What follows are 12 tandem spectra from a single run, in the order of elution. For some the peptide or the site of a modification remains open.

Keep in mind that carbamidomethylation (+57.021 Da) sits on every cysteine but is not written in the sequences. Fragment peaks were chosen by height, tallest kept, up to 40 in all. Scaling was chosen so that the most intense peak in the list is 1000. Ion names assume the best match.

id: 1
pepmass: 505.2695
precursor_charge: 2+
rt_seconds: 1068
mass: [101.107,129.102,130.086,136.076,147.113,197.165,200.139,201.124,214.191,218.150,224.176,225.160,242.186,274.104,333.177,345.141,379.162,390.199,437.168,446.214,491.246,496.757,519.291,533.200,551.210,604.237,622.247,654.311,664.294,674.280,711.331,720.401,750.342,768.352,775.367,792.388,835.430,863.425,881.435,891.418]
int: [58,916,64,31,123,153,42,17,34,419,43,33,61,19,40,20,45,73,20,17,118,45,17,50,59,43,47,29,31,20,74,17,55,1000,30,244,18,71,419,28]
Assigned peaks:
y1 147.113
y2 218.150
y3 333.177
y4 390.199
y5 491.246
y6 654.311
y7 711.331
y8 768.352
y9 881.435
b2 242.186
b5 519.291
b8 792.388
b9 863.425
y1-H2O 129.102
y1-NH3 130.086
y2-H2O 200.139
y2-NH3 201.124
y8-H2O 750.342
b2-H2O 224.176
b2-NH3 225.160
b8-NH3 775.367
a1 101.107
a2 214.191
a9 835.430
prec-NH3 2+ 496.757
int. TGD 274.104
int. TGDA 345.141
int. GGYT 379.162
int. YTGD 437.168
immonium Y 136.076
Top hit: KIGGYTGDAK, 0.99
Modified residues: none
Precursor error: +0.4 ppm
Bonds covered: 9 of 9
Protein match: Uncharacterized protein (Fjoh_2059, A5FI83)
Position in protein: 1205-1214

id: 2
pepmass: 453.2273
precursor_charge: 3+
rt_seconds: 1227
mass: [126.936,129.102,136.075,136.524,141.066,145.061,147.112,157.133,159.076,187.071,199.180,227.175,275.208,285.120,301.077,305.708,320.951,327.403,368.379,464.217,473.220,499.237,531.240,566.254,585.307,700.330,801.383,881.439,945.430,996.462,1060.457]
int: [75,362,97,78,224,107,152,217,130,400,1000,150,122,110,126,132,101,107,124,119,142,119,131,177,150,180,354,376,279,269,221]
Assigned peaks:
y1 147.112
y2 275.208
y4 585.307
y5 700.330
y6 801.383
y8 945.430
y8 2+ 473.220
y9 1060.457
y10 2+ 566.254
b2 227.175
y1-H2O 129.102
y8-CH4SO 881.439
y8-H2O 2+ 464.217
y9-CH4SO 996.462
a2 199.180
int. GS 145.061
int. AD-CO 159.076
int. AD 187.071
immonium Y 136.075
Top hit: IIADGSTDYM(+15.99)KK, 0.99
Modified residues: oxidation on M10
Precursor error: +0.4 ppm
Bonds covered: 8 of 11
Protein match: Uncharacterized protein (Fjoh_2068, A5FI74)
Position in protein: 236-247

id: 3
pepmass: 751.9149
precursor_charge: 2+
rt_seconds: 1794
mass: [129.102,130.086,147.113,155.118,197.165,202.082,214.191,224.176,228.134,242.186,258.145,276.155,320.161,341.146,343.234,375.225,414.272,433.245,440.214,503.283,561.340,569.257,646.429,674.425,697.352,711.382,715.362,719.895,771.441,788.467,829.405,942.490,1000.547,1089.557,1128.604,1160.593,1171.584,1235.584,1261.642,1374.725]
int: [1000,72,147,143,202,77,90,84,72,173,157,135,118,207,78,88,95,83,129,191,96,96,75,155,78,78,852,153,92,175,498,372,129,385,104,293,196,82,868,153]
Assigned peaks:
y1 147.113
y2 276.155
y3 375.225
y4 503.283
y6 715.362
y7 829.405
y8 942.490
y9 1089.557
y10 1160.593
y11 1261.642
y12 1374.725
b2 242.186
b3 343.234
b4 414.272
b5 561.340
b6 674.425
b7 788.467
b9 1000.547
b10 1128.604
y1-H2O 129.102
y1-NH3 130.086
y2-H2O 258.145
y6-H2O 697.352
b2-H2O 224.176
b7-NH3 771.441
a2 214.191
a6 646.429
int. LN 228.134
int. TAF 320.161
int. PDQ 341.146
int. ITAF 433.245
int. LNPD 440.214
int. PDQVE 569.257
Top hit: KITAFLNPDQVEK, 0.99
Modified residues: none
Precursor error: +0.8 ppm
Bonds covered: 11 of 12
Protein match: DUF4168 domain-containing protein (Fjoh_4943, A5FA26)
Position in protein: 134-146

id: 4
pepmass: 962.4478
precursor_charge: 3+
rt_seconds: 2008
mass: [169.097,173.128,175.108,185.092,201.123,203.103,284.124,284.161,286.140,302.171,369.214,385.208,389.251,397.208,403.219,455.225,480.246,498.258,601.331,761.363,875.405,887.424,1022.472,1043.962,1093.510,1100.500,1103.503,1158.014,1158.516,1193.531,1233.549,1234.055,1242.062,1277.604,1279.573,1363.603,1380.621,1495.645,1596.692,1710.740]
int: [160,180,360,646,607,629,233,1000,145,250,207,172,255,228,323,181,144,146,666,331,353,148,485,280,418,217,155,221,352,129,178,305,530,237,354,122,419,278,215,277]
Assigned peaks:
y3 389.251
y5 601.331
y6 761.363
y7 875.405
y8 1022.472
y9 1093.510
y11 1279.573
y12 1380.621
y13 1495.645
y14 1596.692
y15 1710.740
y18 2+ 1043.962
y19 2+ 1100.500
y20 2+ 1158.014
y21 2+ 1193.531
y22 2+ 1242.062
b2 203.103
b3 302.171
b4 403.219
y12-NH3 1363.603
y22-NH3 2+ 1233.549
b2-H2O 185.092
b3-H2O 284.161
b4-H2O 385.208
a2 175.108
int. PA 169.097
int. TV-CO 173.128
int. TV 201.123
int. PAD 284.124
int. VTPA 369.214
int. PADL 397.208
int. PDNK 455.225
int. PADLT 498.258
y20 2+ isotope 1158.516
y22-NH3 2+ isotope 1234.055
Top hit: TTVTPADLTFQNTDTGEAFNCPDNKK, 0.99
Modified residues: only the fixed ones
Precursor error: +1.1 ppm
Bonds covered: 18 of 25
Protein match: Hypothetical lipoprotein (Fjoh_2510, A5FGY9)
Position in protein: 177-202

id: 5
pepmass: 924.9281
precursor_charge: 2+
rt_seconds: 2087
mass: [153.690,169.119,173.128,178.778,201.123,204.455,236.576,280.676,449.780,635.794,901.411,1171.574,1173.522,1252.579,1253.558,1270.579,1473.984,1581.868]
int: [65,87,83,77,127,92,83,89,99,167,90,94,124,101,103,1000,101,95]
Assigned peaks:
y8 901.411
y11 1173.522
y12 1270.579
y12 2+ 635.794
b2 201.123
y12-H2O 1252.579
y12-NH3 1253.558
a2 173.128
Top hit: SLTNYPGTNSNFFSSGR, 0.90
Modified residues: none
Precursor error: -1.2 ppm
Bonds covered: 4 of 16
Protein match: Endonuclease/exonuclease/phosphatase (Fjoh_0074, A5FNW0)
Position in protein: 859-875

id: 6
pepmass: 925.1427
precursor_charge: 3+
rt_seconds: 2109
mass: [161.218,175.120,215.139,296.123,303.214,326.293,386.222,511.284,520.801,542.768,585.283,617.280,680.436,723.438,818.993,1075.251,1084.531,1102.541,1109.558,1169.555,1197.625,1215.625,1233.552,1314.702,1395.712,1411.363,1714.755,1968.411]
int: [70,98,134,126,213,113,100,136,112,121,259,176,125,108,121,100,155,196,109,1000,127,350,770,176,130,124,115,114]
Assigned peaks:
y1 175.120
y2 303.214
y10 1233.552
y10 2+ 617.280
b10 1102.541
b11 1215.625
b12 1314.702
y10-CH4SO 1169.555
y10-CH4SO 2+ 585.283
b10-H2O 1084.531
b10-H2O 2+ 542.768
b11-H2O 1197.625
a2 215.139
Top hit: EIGYEKPVGELVLLPDM(+15.99)EQQGEKR, 0.90
Modified residues: oxidation on M17
Precursor error: +2.1 ppm
Bonds covered: 6 of 23
Protein match: Peptidase family M4, thermolysin (Fjoh_0886, A5FLJ5)
Position in protein: 159-182

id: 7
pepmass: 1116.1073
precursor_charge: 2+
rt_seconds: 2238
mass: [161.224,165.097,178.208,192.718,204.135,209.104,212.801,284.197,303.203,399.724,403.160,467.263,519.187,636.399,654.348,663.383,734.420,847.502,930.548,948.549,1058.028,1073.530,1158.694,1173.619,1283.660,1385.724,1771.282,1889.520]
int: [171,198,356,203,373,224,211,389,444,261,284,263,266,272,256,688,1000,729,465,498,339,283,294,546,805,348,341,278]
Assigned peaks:
y2 204.135
y3 303.203
y6 654.348
y9 1073.530
y11 1283.660
b3 284.197
b6 663.383
b7 734.420
b8 847.502
b9 948.549
b11 1158.694
b9-H2O 930.548
int. HA 209.104
int. PIQQ 467.263
Top hit: AVLLEHAITPIQQYSYTVGK, 0.90
Modified residues: none
Precursor error: +0.1 ppm
Bonds covered: 9 of 19
Protein match: HTH OST-type domain-containing protein (Fjoh_2410, A5FH80)
Position in protein: 57-76

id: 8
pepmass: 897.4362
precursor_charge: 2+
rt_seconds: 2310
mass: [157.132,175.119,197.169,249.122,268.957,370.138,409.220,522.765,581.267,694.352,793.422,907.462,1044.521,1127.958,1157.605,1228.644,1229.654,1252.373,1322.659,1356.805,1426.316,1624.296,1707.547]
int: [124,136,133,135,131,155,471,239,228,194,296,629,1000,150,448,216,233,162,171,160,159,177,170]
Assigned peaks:
y1 175.119
y3 409.220
y5 581.267
y6 694.352
y7 793.422
y8 907.462
y9 1044.521
y9 2+ 522.765
y10 1157.605
y11 1228.644
b2 249.122
y11 isotope 1229.654
Top hit: FTADMAIHNVIGDSFR, 0.99
Modified residues: none
Precursor error: +0.7 ppm
Bonds covered: 10 of 15
Protein match: Urocanate hydratase (hutU, A5FIN3)
Position in protein: 556-571

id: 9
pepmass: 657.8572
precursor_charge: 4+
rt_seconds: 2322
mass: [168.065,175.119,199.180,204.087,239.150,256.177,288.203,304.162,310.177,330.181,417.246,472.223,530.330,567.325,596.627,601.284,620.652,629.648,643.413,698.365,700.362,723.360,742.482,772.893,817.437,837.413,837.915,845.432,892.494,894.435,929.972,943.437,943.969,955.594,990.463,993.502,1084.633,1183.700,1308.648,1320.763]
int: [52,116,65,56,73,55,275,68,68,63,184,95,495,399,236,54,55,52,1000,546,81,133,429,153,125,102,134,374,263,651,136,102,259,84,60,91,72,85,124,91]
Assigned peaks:
y1 175.119
y2 288.203
y3 417.246
y4 530.330
y5 643.413
y6 742.482
y8 955.594
y9 1084.633
y10 1183.700
y11 1320.763
y15 2+ 892.494
b2 256.177
b5 567.325
b6 698.365
b7 845.432
b11 1308.648
b12 2+ 723.360
b13 2+ 772.893
b14 2+ 837.413
b15 2+ 894.435
b15 3+ 596.627
b16 2+ 943.969
b16 3+ 629.648
b17 2+ 993.502
b18 3+ 700.362
b2-NH3 239.150
a7 817.437
int. PQTHH 601.284
b14 2+ isotope 837.915
Top hit: VRPVDMFPQTHHVENVVLLELR, 0.99
Modified residues: none
Precursor error: -0.3 ppm
Bonds covered: 15 of 21
Protein match: RNA methyltransferase, TrmA family (Fjoh_2500, A5FGZ1)
Position in protein: 449-470

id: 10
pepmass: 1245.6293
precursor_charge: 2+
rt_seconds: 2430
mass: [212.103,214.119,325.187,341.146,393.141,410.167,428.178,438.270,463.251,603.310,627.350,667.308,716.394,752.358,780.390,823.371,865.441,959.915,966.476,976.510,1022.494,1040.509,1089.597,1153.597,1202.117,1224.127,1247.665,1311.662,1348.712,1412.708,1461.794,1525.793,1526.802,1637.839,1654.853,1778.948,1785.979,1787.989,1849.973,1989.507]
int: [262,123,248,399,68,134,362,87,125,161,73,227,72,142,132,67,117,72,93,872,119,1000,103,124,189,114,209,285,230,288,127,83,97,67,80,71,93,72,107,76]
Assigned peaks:
y5 463.251
y7 667.308
y8 780.390
y10 1040.509
y11 1153.597
y13 1311.662
y14 1412.708
y15 1525.793
y18 1849.973
b2 214.119
y7-CH4SO 603.310
y8-CH4SO 716.394
y10-CH4SO 976.510
y10-H2O 1022.494
y11-CH4SO 1089.597
y13-CH4SO 1247.665
y14-CH4SO 1348.712
y15-CH4SO 1461.794
y18-CH4SO 1785.979
int. PVQ 325.187
int. PNE 341.146
int. PNES 428.178
int. PVQI 438.270
y15 isotope 1526.802
Top hit: VNPNESPVQITGTIPYLGM(+15.99)TGSAK, 0.90
Modified residues: oxidation on M19
Precursor error: -1.3 ppm
Bonds covered: 10 of 23
Protein match: T9SS type A sorting domain-containing protein (Fjoh_3777, A5FDD4)
Position in protein: 271-294

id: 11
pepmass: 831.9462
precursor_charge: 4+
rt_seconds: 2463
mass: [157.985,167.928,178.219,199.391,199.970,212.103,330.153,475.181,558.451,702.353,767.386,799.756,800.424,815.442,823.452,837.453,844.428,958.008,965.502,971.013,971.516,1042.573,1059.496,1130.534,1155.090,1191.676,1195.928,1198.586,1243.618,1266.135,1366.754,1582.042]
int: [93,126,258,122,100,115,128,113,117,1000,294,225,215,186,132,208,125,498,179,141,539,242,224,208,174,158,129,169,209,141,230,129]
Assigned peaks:
y7 702.353
y8 815.442
y10 1042.573
y13 1366.754
b9 1059.496
b10 1130.534
b11 1243.618
b21 3+ 799.756
b22 3+ 837.453
b17-H2O 2+ 971.013
int. PN 212.103
Top hit: RIDLETDTDAILSHLKHPNINLLPNTSGAR, 0.90
Modified residues: none
Precursor error: -0.9 ppm
Bonds covered: 8 of 29
Protein match: Thiazole synthase (thiG, A5FJJ0)
Position in protein: 48-77

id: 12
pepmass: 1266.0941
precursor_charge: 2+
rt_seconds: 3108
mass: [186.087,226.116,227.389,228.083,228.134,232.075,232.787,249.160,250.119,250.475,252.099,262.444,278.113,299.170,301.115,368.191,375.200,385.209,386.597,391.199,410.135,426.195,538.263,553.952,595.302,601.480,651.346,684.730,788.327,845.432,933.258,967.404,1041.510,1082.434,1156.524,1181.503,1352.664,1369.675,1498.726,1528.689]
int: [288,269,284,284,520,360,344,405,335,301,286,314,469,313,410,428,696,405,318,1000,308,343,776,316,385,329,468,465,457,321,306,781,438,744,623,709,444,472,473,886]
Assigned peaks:
y8 967.404
y9 1082.434
y10 1181.503
y13 1528.689
b4 385.209
int. DNA 301.115
int. INY 391.199
Top hit: IGVDINYDISFIVDNACGQFDR, 0.60

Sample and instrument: Source organism: Flavobacterium johnsoniae UW101. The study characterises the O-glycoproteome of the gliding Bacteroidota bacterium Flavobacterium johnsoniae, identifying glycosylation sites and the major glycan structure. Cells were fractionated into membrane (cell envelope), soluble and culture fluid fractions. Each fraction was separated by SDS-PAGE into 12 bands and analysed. Sample details: strain: UW101; extract: SDS-PAGE gel bands, trypsin digest. Proteins were subjected to digestion with trypsin. Data were collected on Orbitrap Fusion Lumos.